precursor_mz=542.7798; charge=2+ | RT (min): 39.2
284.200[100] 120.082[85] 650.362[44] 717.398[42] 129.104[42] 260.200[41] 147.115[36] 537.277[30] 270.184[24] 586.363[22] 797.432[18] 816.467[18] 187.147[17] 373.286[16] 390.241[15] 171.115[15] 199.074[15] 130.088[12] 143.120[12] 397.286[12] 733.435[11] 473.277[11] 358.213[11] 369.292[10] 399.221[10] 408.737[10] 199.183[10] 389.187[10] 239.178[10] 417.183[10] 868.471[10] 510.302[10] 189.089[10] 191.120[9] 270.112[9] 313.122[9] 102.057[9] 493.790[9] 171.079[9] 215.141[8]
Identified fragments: y1 147.115; y4 390.241; y5 537.277; y6 650.362; y7 797.432; y7^2 399.221; y8 868.471; y1-18 129.104; y1-17 130.088; y5-64 473.277; y6-64 586.363; y7-64 733.435; b2-18 199.074; b3-18 270.112; b4-18 417.183; a1 102.057; a2 189.089; imm F 120.082
Peptide candidates:
1. ESAFLM(+15.99)SGVK - almost certain
Mass error: +16.6 ppm | Explained intensity: 49% | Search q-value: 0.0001 | Precursor neutral mass: 1083.545 Da | Order taken from the database: E1-S2, S7-V9

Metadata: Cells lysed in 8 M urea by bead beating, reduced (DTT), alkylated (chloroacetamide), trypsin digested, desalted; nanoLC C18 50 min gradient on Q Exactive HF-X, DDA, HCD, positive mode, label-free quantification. Recorded for this sample: material: bacterial cells; medium: meat simulation medium; time: exponential growth phase. For digestion, trypsin was used. Fragment spectra were generated by HCD and measured on Q Exactive HF-X.